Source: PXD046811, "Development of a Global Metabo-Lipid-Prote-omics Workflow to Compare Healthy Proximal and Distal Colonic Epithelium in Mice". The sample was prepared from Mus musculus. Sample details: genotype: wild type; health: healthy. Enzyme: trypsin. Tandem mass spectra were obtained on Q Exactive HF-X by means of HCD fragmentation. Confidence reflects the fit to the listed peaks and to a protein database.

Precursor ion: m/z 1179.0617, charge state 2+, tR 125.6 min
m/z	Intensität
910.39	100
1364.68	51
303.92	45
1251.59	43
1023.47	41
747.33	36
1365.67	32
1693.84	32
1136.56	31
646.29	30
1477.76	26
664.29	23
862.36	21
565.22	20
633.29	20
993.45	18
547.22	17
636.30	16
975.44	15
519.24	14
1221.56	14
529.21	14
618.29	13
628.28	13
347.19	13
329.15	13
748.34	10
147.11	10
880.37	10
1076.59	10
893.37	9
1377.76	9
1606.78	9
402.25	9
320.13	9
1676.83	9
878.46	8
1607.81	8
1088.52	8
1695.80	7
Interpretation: SGTTW(diox)VSEILDLIYNNGDAEK
Estimated confidence: 0.90
Modified residues: dioxidation on W5; Elemental formula: C102H157N25O39; Monoisotopic mass: 2356.1071 Da; Precursor mass error: +0.8 ppm; Matched intensity: 79%; Bonds covered: 14 of 20; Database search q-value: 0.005; From protein: Sulfotransferase 1 family member D1 (Sult1d1, Q3UZZ6); Position in protein: 49-69; Protein's organism: Mus musculus; Residues whose order the peaks leave open: S1-W5, G17-D18, A19-E20
Identified fragments: 147.11 (y1) | 320.13 (int. TW(diox)) | 329.15 (b4-H2O) | 347.19 (y3) | 519.24 (y5) | 547.22 (b5-H2O) | 565.22 (b5) | 633.29 (y6) | 636.30 (a6) | 646.29 (b6-H2O) | 664.29 (b6) | 747.33 (y7) | 862.36 (b8-H2O) | 880.37 (b8) | 893.37 (y8-NH3) | 910.39 (y8) | 975.44 (b9-H2O) | 993.45 (b9) | 1023.47 (y9) | 1088.52 (b10-H2O) | 1136.56 (y10) | 1221.56 (b11) | 1251.59 (y11) | 1364.68 (y12) | 1477.76 (y13) | 1606.78 (y14) | 1676.83 (y15-NH3) | 1693.84 (y15)